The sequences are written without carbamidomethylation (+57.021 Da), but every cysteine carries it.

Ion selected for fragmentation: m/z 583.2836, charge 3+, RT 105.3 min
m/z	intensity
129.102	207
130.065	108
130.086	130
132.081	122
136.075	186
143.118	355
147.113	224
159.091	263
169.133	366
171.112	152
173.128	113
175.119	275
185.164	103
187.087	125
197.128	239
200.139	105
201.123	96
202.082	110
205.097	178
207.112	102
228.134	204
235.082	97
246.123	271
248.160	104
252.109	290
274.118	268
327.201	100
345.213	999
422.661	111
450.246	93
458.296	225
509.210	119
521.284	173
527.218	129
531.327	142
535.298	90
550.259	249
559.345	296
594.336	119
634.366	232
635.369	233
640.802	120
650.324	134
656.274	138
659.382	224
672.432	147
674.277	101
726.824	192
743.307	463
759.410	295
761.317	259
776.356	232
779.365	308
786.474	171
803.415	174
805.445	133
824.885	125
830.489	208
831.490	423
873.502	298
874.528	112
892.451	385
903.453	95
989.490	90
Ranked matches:
* VPVGDQPPDIEFQIR, carrying a calcium ion in place of two protons (+37.947 Da) at an undetermined site (prob. 40%)
* SRSYSSTSIEEAM[Oxidation]KR (prob. 10%)
The evidence is split between these peptides.
Neutral mass: 1746.829 Da
Fragment matches (first sequence): y1 175.119, y10(2+) 640.802, y12(2+) 726.824, y13(2+) 776.356, y14(2+) 824.885, y14(3+) 550.259, b2 197.128, a2 169.133

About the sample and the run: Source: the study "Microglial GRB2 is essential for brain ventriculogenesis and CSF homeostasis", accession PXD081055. The sample comes from Mus musculus. The sample: material: whole brain; genotype: wild type (Grb2 fl/fl control). The sample was digested using trypsin. The mass spectrometer used was Q Exactive Plus, with HCD as the fragmentation method.